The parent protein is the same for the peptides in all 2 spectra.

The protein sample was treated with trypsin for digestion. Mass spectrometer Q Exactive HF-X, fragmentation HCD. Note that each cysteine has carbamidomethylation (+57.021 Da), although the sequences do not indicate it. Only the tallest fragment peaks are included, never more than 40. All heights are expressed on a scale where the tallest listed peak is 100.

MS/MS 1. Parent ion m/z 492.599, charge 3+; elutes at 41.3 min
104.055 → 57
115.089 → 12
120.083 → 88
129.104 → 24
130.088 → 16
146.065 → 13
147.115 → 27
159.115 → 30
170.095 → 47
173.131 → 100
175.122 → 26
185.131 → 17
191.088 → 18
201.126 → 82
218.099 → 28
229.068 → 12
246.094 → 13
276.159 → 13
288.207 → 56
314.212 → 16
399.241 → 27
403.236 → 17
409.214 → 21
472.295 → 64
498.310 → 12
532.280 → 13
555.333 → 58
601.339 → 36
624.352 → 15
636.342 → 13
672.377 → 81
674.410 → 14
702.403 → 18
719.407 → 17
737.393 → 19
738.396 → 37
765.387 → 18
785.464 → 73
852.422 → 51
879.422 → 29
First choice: RLEVGFNQEDIR, 99%
Fragment ions: y1+ (175.122), y2+ (288.207), y3+ (403.236), y4+ (532.280), b3+ (399.241), b4+ (498.310), b5+ (555.333), b6+ (702.403), a6+ (674.410), precursor++ (738.396), immonium F (120.083)
Likely also present: SLLAEPTVR, 2+, precursor 493.30. Ions: b2+ (201.126), b3+ (314.212), y4+ (472.295), y5+ (601.339), y6+ (672.377), y7+ (785.464)

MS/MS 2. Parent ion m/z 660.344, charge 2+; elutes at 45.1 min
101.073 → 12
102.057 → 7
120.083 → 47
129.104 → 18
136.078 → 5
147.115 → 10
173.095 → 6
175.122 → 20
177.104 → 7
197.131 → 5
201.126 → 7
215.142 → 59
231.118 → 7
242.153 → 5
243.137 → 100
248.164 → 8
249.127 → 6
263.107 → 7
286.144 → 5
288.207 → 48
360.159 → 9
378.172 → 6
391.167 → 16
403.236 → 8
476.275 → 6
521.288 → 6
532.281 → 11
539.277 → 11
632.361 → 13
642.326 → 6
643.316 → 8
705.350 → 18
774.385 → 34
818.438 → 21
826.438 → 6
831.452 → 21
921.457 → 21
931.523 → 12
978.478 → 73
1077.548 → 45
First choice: LEVGFNQEDIR, 99%
Fragment ions: y1+ (175.122), y2+ (288.207), y3+ (403.236), y4+ (532.281), y6+ (774.385), y7+ (921.457), y8+ (978.478), y9+ (1077.548), y9++ (539.277), b2+ (243.137), b6-NH3+ (643.316), a2+ (215.142), internal EVG (286.144), immonium Q (101.073), immonium E (102.057), immonium F (120.083)

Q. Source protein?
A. Regulatory protein Spx (Redox-active center Transcription regulation) (spxA, A0A1D2KDF5, Brochothrix thermosphacta).

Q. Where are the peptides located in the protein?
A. RLEVGFNQEDIR (100-111), LEVGFNQEDIR (101-111).

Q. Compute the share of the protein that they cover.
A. Of the 136 residues in the protein, the peptides cover 12, or 9%.